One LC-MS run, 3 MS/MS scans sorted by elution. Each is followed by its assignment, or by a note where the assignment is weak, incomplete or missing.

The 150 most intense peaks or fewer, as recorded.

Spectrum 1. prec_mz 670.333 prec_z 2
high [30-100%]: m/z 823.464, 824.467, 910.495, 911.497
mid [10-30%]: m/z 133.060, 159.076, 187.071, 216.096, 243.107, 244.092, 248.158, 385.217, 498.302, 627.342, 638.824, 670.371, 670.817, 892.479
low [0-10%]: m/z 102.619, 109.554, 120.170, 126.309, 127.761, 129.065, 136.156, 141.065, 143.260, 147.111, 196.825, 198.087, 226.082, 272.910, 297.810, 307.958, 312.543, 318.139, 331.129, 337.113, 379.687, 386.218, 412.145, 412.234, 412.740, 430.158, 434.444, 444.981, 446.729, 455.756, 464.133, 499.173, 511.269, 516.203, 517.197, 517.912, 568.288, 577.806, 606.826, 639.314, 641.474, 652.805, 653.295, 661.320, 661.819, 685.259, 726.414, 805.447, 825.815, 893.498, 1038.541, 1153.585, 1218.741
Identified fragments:
147.111	y(1)
248.158	y(2)
385.217	y(3)
498.302	y(4)
627.342	y(5)
726.414	y(6)
823.464	y(7)
412.234	y(7) 2+
910.495	y(8)
455.756	y(8) 2+
1038.541	y(9)
1153.585	y(10)
187.071	b(2)
430.158	b(4)
517.197	b(5)
805.447	y(7)-H2O
892.479	y(8)-H2O
511.269	y(9)-NH3 2+
568.288	y(10)-H2O 2+
412.145	b(4)-H2O
499.173	b(5)-H2O
159.076	a(2)
661.320	precursor-H2O 2+
198.087	internal QS-H2O
216.096	internal QS
244.092	internal N[+0.9840]Q
386.218	y(3) M+1
661.819	precursor-H2O 2+ M+1
824.467	y(7) M+1
911.497	y(8) M+1
Leading candidate: GEN[+0.9840]QSPVELHTK
Confidence: 75%
Could also be: GENQ[+0.9840]SPVELHTK (15%); GENQSPVELHTK via the M+1 peak (10%)

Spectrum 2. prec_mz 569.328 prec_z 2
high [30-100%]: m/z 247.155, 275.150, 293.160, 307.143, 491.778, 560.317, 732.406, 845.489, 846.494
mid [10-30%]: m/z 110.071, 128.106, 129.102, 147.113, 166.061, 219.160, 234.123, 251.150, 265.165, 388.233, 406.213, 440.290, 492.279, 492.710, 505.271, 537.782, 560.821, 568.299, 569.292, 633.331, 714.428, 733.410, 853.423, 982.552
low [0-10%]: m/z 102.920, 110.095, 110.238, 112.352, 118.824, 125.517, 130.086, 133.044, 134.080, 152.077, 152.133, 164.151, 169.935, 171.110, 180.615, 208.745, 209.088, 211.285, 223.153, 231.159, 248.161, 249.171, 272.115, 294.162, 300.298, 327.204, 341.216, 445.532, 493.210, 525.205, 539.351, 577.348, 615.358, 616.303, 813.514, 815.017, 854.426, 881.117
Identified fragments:
147.113	y(1)
307.143	y(2)
406.213	y(3)
732.406	y(6)
845.489	y(7)
982.552	y(8)
491.778	y(8) 2+
293.160	b(2)
129.102	y(1)-H2O
130.086	y(1)-NH3
275.150	b(2)-H2O
388.233	b(3)-H2O
615.358	b(5)-H2O
714.428	b(6)-H2O
128.106	a(1)
265.165	a(2)
560.317	precursor-H2O 2+
223.153	internal HI-CO
251.150	internal HI
327.204	internal VQV
341.216	internal IVQ
440.290	internal IVQV
110.071	Imm-H
133.044	Imm-C(cam)
294.162	b(2) M+1
492.279	y(8) 2+ M+1
560.821	precursor-H2O 2+ M+1
733.410	y(6) M+1
846.494	y(7) M+1
Leading candidate: [+42.0106]-LHIVQVVC[+57.0215]K
Confidence: 99%
Could also be: none found
Modified residues: acetylation on the N-terminus and carbamidomethylation on C8; Monoisotopic mass: 1136.6376 Da; Order not shown by the fragments: V4-V6

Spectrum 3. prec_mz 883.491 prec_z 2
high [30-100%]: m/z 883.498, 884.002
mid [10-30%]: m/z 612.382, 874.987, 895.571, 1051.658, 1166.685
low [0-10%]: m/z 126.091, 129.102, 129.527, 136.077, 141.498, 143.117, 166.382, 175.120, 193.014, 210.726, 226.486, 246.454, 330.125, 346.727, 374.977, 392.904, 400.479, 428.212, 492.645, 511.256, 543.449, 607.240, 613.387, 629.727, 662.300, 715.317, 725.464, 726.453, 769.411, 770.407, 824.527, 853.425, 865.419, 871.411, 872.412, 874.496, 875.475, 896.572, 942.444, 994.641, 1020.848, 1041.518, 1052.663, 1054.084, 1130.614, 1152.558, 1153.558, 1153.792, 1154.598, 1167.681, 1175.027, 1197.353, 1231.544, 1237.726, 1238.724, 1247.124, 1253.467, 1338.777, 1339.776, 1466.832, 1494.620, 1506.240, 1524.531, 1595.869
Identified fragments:
175.120	y(1)
612.382	y(5)
725.464	y(6)
824.527	y(7)
895.571	y(8)
994.641	y(9)
1051.658	y(10)
1166.685	y(11)
1237.726	y(12)
1338.777	y(13)
1466.832	y(14)
1595.869	y(15)
428.212	b(3)
715.317	b(6)
871.411	b(8)
942.444	b(9)
1041.518	b(10)
1154.598	b(11)
511.256	b(4)-H2O
143.117	a(1)
874.496	precursor-H2O 2+
874.987	precursor-NH3 2+
613.387	y(5) M+1
872.412	b(8) M+1
896.572	y(8) M+1
1052.663	y(10) M+1
1167.681	y(11) M+1
1238.724	y(12) M+1
1339.776	y(13) M+1
Leading candidate: [+42.0106]-KEQTADGVAVIPVLQR
Confidence: 99%
Could also be: none found
Modified residues: acetylation on the N-terminus; Monoisotopic mass: 1764.9734 Da; Order not shown by the fragments: P12-Q15

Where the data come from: The biological material was derived from Homo sapiens. Peptides were produced with trypsin as the protease. Tandem mass spectra were obtained by HCD.